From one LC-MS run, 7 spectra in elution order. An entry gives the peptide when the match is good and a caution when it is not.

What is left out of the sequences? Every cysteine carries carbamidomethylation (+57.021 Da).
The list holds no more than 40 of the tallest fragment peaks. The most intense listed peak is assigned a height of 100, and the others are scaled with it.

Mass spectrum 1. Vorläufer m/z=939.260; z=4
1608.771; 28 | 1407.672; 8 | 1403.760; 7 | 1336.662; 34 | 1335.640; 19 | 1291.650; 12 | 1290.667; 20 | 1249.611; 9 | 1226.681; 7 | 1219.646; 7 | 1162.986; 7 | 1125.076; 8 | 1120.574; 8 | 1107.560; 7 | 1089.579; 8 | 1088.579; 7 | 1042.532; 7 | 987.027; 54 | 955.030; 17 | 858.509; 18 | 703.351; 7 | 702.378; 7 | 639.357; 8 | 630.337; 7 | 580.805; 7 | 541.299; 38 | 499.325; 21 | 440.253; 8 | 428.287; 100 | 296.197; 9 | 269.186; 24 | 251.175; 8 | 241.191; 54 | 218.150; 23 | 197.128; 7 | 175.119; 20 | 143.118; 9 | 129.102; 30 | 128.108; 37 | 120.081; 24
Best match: GITSVVPSHQATVLLFEPSNGTLLAVM[Oxidation]DGNVITAKR picked at isotope +2 [fairly confident, 85%]
Order not fixed by the main ion series: G1-V13, F16-E17, P18-L23, M27-D28, G29-K35
Fragment assignments: [(120.08, "imm(F)"), (143.12, "a2"), (175.12, "y1"), (296.20, "internal VVP"), (440.25, "b5-H2O"), (580.81, "b12-H2O++"), (630.34, "b13-H2O++"), (639.36, "b13++"), (702.38, "y13++"), (858.51, "y8"), (955.03, "y19-CH4SO++"), (987.03, "y19++"), (1042.53, "y20-H2O++"), (1120.57, "y10"), (1125.08, "y21++"), (1219.65, "y11"), (1226.68, "y12-CH4SO"), (1290.67, "y12"), (1403.76, "y13")]

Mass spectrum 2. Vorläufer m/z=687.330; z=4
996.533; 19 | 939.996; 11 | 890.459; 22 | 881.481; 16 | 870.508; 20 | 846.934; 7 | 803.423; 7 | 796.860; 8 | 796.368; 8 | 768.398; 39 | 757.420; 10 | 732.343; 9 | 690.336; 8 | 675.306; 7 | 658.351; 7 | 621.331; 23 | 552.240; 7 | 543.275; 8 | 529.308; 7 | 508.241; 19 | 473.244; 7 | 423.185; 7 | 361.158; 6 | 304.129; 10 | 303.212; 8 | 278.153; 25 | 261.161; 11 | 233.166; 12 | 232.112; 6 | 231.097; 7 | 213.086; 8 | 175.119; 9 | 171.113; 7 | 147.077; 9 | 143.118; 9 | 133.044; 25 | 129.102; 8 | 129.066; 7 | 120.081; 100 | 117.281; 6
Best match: AVNENHKDYMFLECILFITEMK picked at isotope +1 [tentative, 45%] or AVNEN[Deamidated]HKDYMFLECILFITEMK [doubtful, 25%] or AVN[Deamidated]ENHKDYMFLECILFITEMK [doubtful, 20%]
The 1 Da shift has two readings: isotope or deamidation.
Fragment assignments for the leading candidate: [(120.08, "imm(F)"), (129.10, "y1-H2O"), (133.04, "imm(C(cam))"), (143.12, "a2"), (171.11, "b2"), (213.09, "internal TE-H2O"), (231.10, "internal TE"), (233.17, "internal FL-CO"), (261.16, "internal FL"), (278.15, "y2"), (508.24, "y4"), (621.33, "y5"), (675.31, "b11++"), (768.40, "y6"), (796.37, "b13++"), (881.48, "y7")]

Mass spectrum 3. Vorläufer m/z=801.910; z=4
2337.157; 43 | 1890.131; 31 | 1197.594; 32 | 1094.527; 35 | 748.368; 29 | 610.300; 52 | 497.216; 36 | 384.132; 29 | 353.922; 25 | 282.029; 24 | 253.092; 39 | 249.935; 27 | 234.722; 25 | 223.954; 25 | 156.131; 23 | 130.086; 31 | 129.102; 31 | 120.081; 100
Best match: DHMLIPVSMSELEKVDGLLTCCSVLINK picked at isotope +3 [tentative, 60%]
Fragment assignments: [(129.10, "y1-H2O"), (130.09, "y1-NH3"), (253.09, "b2"), (384.13, "b3"), (497.22, "b4"), (610.30, "b5"), (1094.53, "y9")]

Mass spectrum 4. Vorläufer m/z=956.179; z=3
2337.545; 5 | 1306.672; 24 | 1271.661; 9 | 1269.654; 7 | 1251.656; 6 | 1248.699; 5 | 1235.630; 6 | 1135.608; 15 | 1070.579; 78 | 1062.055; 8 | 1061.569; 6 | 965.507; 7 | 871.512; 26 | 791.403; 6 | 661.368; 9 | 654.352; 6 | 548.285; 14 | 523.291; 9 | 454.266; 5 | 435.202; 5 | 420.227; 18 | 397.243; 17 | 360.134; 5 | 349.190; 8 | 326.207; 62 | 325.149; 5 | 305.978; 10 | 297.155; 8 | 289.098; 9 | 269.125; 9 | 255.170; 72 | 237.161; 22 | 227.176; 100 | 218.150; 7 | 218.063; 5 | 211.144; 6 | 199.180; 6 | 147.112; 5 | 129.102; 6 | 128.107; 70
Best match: [Acetyl]-IVAAGCIPLTLGGDHTITYPILQAMAK [fairly confident, 85%]
Order not fixed by the main ion series: I1-V2, C6-I7, P8-L9, T10-T16, T18-Y19, P20-I21
Fragment assignments: [(128.11, "a1"), (129.10, "y1-H2O"), (147.11, "y1"), (211.14, "internal IP"), (218.15, "y2"), (227.18, "a2"), (237.16, "b2-H2O"), (255.17, "b2"), (289.10, "internal AGC"), (326.21, "b3"), (349.19, "y3"), (360.13, "internal AAGC"), (397.24, "b4"), (420.23, "y4"), (454.27, "b5"), (548.29, "y5"), (661.37, "y6"), (871.51, "y8"), (965.51, "y18++"), (1061.57, "y20-H2O++"), (1062.06, "y20-NH3++"), (1070.58, "y20++"), (1135.61, "y10"), (1248.70, "y11"), (1306.67, "y25++")]

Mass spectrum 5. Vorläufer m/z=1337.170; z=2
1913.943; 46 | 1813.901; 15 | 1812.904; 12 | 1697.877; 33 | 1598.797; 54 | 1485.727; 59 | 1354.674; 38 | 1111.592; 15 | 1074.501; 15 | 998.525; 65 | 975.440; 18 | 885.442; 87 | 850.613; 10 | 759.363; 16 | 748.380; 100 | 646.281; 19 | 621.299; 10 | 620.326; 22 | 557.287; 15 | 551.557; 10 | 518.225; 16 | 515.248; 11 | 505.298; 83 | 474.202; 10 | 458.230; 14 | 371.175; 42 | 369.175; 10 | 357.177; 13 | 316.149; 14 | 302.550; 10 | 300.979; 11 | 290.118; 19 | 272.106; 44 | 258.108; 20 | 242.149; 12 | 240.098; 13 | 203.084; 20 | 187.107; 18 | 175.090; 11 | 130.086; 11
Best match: AMSVEQLTDVLMNEILHGADGTSIK picked at isotope +1 [confident, 99%]
Order not fixed by the main ion series: A1-M2, V4-E5, N13-E14, G18-A19, G21-K25
Fragment assignments: [(130.09, "y1-NH3"), (175.09, "a2"), (187.11, "internal SV"), (203.08, "b2"), (240.10, "internal EQ-H2O"), (242.15, "internal QL"), (258.11, "internal EQ"), (272.11, "b3-H2O"), (290.12, "b3"), (316.15, "internal SVE"), (357.18, "internal VEQ"), (371.18, "b4-H2O"), (505.30, "y5"), (518.23, "b5"), (620.33, "y6"), (646.28, "b6"), (748.38, "y8"), (759.36, "b7"), (885.44, "y9"), (975.44, "b9"), (998.53, "y10"), (1074.50, "b10"), (1111.59, "y11"), (1354.67, "y13"), (1485.73, "y14"), (1598.80, "y15"), (1697.88, "y16"), (1812.90, "y17"), (1813.90, "y17 M+1"), (1913.94, "y18")]

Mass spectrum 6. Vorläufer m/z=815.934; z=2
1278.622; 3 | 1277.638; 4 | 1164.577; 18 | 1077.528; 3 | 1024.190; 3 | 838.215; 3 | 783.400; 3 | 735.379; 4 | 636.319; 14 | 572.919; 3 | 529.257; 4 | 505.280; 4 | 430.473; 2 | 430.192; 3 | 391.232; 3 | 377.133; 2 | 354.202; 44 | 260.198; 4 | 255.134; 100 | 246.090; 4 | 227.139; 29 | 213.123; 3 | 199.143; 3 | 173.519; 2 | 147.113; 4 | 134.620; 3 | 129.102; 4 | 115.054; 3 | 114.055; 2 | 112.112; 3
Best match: [Delta:H(2)C(2)]-LDVLSNDLVMNMLK [fairly confident, 85%]
Order not fixed by the main ion series: L1-D2, N6-D7
Fragment assignments: [(112.11, "a1"), (129.10, "y1-H2O"), (147.11, "y1"), (227.14, "a2"), (246.09, "internal MN"), (255.13, "b2"), (260.20, "y2"), (354.20, "b3"), (377.13, "internal MNM"), (391.23, "y3"), (430.19, "internal LSND"), (505.28, "y4"), (636.32, "y5"), (735.38, "y6"), (783.40, "b7"), (1077.53, "y9"), (1164.58, "y10"), (1277.64, "y11")]

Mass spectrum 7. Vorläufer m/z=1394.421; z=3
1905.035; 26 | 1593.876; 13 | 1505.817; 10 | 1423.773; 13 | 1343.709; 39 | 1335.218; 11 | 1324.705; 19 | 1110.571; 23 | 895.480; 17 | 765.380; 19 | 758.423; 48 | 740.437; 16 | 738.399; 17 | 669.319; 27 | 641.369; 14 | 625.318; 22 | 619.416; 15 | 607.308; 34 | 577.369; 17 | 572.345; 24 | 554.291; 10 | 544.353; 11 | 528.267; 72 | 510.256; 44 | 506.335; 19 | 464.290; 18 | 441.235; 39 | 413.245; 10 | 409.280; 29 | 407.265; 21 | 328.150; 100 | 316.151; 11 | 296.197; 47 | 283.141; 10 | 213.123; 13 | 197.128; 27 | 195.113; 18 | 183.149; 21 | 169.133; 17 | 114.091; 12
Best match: [Acetyl]-VADLSPIPVVLYSVPANTGLDLPVDAVVTLSQHPNIVGMK [tentative, 40%]
Fragment assignments: [(114.09, "a1"), (169.13, "internal PV-CO"), (195.11, "b2-H2O"), (197.13, "internal PV"), (213.12, "b2"), (283.14, "internal PAN"), (296.20, "internal PVV"), (316.15, "internal DLS"), (328.15, "b3"), (407.27, "internal PIPV"), (409.28, "internal IPVV"), (441.24, "b4"), (506.34, "internal PIPVV"), (510.26, "b5-H2O"), (528.27, "b5"), (554.29, "internal PANTGL"), (572.35, "internal PVVLY"), (607.31, "b6-H2O"), (619.42, "internal PIPVVL"), (625.32, "b6"), (738.40, "b7"), (758.42, "y7"), (895.48, "y8"), (1110.57, "y10"), (1324.71, "y12"), (1343.71, "y26++"), (1423.77, "y13"), (1505.82, "y14-NH3"), (1593.88, "y15"), (1905.04, "y18")]

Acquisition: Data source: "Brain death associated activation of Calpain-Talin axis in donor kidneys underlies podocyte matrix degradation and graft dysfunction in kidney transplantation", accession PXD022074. Source organism: Homo sapiens. Sample conditions: run type: fraction series; material: kidney cortex biopsy, pooled; fraction: gel slice 16. The enzyme used for digestion was trypsin. The mass spectrometer was Q Exactive HF.